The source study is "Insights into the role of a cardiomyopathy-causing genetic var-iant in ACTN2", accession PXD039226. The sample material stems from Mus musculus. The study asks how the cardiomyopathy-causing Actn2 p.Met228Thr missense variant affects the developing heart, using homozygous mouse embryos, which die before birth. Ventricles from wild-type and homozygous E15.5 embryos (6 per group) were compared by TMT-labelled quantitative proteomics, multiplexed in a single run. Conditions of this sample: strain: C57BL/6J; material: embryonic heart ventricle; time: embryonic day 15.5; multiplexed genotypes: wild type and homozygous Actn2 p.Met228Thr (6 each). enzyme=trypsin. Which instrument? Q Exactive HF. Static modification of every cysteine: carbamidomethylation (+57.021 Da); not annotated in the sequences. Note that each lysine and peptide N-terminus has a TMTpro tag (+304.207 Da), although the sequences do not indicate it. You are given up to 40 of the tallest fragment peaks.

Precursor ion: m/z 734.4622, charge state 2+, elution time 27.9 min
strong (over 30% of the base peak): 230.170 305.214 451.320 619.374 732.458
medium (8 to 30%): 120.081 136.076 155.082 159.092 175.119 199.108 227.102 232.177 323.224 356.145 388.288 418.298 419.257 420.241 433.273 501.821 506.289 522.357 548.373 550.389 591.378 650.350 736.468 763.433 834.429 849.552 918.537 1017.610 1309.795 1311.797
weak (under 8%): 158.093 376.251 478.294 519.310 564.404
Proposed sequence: NSLLWVK, uncertain, 50%; else NSILWVK, uncertain, 50%
Neutral mass: 1466.910 Da
Fragment matches for the leading candidate:
159.092 → immonium W
305.214 → tag ion
419.257 → b1+
451.320 → y1+
478.294 → a2+
506.289 → b2+
550.389 → y2+
591.378 → a3+
619.374 → b3+
732.458 → b4+
736.468 → y3+
849.552 → y4+
918.537 → b5+
1017.610 → b6+